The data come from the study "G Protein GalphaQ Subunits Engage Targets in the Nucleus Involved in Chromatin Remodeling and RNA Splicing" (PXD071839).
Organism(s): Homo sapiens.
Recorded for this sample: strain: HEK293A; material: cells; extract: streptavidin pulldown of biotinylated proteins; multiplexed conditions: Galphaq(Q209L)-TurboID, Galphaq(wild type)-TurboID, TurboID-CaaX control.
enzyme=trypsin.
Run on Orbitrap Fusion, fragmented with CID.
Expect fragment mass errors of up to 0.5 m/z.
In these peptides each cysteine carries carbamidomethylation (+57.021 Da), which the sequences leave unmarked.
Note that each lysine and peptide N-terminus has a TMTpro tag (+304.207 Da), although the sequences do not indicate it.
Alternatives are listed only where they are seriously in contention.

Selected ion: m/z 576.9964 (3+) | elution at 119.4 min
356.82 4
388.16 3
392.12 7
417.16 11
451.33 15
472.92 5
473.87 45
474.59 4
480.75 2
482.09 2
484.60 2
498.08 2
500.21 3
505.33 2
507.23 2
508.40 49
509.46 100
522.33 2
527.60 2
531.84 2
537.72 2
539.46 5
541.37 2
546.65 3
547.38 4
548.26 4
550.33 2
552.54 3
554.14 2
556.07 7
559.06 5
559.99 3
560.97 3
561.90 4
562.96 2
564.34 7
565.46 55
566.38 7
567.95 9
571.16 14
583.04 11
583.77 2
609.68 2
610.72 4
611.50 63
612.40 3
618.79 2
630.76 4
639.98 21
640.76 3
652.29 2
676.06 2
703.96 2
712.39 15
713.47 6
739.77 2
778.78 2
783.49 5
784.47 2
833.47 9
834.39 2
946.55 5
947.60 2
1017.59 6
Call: GAVDDAIAFGGK
Match confidence: 99%
Modifications: only the fixed ones; Chemical formula: C65[13C]14H127N15[15N]4O23; Calculated mass: 1727.9703 Da; Mass error: -1.7 ppm; Bonds covered: 6 of 11; Source protein: Inactive tyrosine-protein kinase PEAK1 (PEAK1, Q9H792); Protein positions: 1128-1139; Organism: Homo sapiens; Order taken from the database: G1-A6
Annotated peaks:
y1: 451.33
y2: 508.40
y3: 565.46
y4: 712.39
y5: 783.49
b6: 833.47
b6^2: 417.16
b7: 946.55
b7^2: 473.87
b8: 1017.59
b8^2: 509.46
b9^2: 583.04
b10^2: 611.50
y3-18: 547.38
b11^2 or y10-18^2: 639.98
precursor-18^3: 571.16
y3 isotope: 566.38
y4 isotope: 713.47
y5 isotope: 784.47
b6 isotope: 834.39
b7 isotope: 947.60